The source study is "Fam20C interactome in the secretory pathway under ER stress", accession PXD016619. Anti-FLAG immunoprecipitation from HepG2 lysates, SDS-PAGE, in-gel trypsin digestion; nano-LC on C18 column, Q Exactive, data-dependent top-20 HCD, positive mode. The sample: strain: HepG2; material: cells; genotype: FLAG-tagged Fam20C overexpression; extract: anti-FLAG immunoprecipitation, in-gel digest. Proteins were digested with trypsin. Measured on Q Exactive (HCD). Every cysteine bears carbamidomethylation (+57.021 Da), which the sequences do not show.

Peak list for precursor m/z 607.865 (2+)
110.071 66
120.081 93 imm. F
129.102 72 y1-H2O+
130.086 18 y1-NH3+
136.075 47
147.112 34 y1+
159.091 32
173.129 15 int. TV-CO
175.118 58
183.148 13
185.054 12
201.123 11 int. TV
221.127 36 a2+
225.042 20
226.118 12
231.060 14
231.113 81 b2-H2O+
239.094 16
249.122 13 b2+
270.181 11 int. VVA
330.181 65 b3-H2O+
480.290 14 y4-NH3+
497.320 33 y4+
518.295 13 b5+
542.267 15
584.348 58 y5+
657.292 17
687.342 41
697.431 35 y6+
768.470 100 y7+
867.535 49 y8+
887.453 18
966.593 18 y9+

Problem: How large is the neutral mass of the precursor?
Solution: The m/z less the proton mass (1.00728), all multiplied by 2, is 1213.715 Da.

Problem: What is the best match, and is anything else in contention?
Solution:
1. FTVVAISPPRK, 99%